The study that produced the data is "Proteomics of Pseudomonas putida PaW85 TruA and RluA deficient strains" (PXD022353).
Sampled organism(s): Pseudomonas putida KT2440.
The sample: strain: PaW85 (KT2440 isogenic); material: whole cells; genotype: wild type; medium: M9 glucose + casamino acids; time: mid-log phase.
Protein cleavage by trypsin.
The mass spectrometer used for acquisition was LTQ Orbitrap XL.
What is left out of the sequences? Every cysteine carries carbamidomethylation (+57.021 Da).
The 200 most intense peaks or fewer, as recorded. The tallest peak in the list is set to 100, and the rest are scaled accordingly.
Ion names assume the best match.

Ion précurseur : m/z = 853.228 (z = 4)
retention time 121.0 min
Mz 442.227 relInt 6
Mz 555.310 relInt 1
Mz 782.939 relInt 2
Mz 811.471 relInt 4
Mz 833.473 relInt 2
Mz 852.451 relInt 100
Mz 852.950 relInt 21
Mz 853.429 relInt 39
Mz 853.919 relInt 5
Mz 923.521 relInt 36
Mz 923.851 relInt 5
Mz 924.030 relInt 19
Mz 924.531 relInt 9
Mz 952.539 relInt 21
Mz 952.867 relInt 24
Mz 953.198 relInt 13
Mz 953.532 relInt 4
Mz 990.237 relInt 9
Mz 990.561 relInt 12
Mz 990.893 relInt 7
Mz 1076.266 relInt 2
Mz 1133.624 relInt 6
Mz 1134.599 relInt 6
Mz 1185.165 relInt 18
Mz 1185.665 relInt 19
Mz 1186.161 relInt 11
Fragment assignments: 811.471 y8 | 1185.165 y23^2+ | 952.539 y28^3+ | 990.237 y29^3+ +L | 442.227 b4 | 555.310 b5 +L | 782.939 b15^2+ | 923.521 b18^2+ +PAI | 924.030 b18^2+ M+1 | 924.531 b18^2+ M+2 | 952.867 y28^3+ M+1 | 953.198 y28^3+ M+2 | 953.532 y28^3+ M+3 | 1185.665 y23^2+ M+1 | 1186.161 y23^2+ M+2
Possible sequences: {"LAEQLSTAVKPLANQPAIAEEAPKKPAAPTQVK": 0.60}